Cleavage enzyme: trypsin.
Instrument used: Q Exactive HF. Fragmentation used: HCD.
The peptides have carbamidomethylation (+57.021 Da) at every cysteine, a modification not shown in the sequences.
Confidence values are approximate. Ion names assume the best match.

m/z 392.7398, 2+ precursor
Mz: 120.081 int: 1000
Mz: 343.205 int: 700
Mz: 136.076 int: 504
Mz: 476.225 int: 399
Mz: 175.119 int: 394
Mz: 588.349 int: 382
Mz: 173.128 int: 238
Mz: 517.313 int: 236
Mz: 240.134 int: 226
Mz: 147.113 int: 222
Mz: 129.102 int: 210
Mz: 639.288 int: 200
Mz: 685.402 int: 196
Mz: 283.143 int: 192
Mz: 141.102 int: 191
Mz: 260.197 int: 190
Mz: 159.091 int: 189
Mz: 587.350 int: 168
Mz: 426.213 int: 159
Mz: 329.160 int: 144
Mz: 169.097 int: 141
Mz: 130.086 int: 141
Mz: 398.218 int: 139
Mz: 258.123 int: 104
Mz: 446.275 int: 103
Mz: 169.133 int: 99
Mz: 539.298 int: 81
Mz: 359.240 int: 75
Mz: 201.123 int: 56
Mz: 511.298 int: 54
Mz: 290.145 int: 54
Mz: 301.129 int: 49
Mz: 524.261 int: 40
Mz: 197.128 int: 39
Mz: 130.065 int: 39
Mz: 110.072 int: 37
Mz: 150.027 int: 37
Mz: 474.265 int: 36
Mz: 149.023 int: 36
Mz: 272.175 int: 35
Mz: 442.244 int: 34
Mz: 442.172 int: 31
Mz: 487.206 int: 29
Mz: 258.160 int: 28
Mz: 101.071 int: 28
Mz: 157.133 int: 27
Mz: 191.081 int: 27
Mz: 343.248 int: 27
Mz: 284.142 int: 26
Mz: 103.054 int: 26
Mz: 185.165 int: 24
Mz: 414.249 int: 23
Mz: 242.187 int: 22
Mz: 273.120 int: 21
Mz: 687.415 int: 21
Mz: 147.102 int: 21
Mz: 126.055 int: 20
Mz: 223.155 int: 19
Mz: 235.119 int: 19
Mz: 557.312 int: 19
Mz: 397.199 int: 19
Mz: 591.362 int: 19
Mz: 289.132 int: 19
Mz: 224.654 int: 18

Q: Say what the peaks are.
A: 147.11 [y1], 260.20 [y2], 446.28 [y3], 517.31 [y4], 588.35 [y5], 685.40 [y6], 343.21 [y6^2], 197.13 [b2], 129.10 [y1-H2O], 130.09 [y1-NH3], 242.19 [y2-H2O], 169.13 [a2], 240.13 [int PAA], 329.16 [int AAW], 426.21 [int PAAW], 442.24 [int AAWL], 539.30 [int PAAWL], 159.09 [imm(W)]

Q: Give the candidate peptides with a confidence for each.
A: VPAAWLK
Certainty: secure, 99%

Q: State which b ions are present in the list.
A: b2.

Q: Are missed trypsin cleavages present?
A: Zero.